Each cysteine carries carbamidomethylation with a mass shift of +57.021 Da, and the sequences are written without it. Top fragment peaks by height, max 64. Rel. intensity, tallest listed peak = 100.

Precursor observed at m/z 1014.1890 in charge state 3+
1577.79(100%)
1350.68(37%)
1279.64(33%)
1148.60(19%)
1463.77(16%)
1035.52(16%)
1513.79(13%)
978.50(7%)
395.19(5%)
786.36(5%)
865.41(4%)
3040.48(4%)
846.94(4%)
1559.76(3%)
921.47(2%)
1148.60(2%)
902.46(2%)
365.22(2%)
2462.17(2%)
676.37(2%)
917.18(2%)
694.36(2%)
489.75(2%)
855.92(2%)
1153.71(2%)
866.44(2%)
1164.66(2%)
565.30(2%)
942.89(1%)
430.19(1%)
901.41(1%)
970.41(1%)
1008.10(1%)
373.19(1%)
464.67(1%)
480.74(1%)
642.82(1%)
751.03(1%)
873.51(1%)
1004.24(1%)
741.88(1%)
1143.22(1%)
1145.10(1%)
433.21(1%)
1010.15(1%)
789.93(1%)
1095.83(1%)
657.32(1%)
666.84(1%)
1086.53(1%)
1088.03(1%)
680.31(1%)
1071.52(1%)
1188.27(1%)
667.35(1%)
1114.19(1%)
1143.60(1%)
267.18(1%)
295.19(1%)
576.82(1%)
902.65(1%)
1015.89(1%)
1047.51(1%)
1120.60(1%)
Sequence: [-17.0265]-QRPTGDNIIGIMALPPVAYEEVQGITM[+15.9949]K (prob. 90%)
Backbone bonds with an ion: 11 of 27
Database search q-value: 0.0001
Protein match: Inter-alpha-trypsin inhibitor heavy chain H3-like (LOC110494030, A0A8C7VP41)
Protein positions: 835-862
Measured neutral mass: 3039.545 Da
Order taken from the database: Q1-N7, P15-E20, E21-Q23, G24-I25, T26-K28
Explained peaks: 1577.79: y14, 1350.68: b13, 1279.64: b12, 1463.77: b14, 1035.52: b10, 1513.79: y14-CH4SO, 978.50: b9, 395.19: y3, 865.41: b8, 1559.76: y14-H2O, 921.47: y8, 1148.60: b11, 365.22: PPVA internal, 489.75: b9++, 565.30: y5, 373.19: GIMA internal, 480.74: b9-H2O++, 1145.10: y21++, 433.21: b8++, 657.32: PPVAYE internal, 666.84: b13-H2O++

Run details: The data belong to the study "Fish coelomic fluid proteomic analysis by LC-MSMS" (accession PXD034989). Digestion of the proteins employed trypsin. Run on timsTOF Pro.